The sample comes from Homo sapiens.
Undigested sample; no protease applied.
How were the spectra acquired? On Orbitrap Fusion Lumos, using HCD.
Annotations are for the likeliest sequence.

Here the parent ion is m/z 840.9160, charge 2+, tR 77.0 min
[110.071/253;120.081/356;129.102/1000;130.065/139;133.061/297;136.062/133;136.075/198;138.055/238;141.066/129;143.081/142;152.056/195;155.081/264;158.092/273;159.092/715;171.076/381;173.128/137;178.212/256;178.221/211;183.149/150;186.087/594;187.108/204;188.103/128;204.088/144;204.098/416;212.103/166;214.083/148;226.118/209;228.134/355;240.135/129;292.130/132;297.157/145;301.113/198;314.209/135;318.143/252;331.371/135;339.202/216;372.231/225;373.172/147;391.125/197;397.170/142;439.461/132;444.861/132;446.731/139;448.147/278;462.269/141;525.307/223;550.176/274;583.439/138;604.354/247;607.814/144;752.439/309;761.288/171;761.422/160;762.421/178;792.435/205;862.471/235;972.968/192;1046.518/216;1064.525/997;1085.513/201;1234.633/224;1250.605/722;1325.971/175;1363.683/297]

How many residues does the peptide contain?
Residue count: 15.

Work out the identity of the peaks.
120.081 F immonium, 133.061 y(1), 159.092 W immonium, 186.087 y(2)-H2O, 204.098 y(2), 301.113 y(3)-NH3, 318.143 y(3), 372.231 b(3)-NH3, 373.172 ATEA internal, 761.422 b(7), 862.471 b(8), 1046.518 b(10)-H2O, 1064.525 b(10), 1250.605 b(11), 1363.683 b(12)

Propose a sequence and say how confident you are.
* KLFATEATSDWLNAN, 99%

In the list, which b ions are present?
b7, b8, b10, b11 and b12.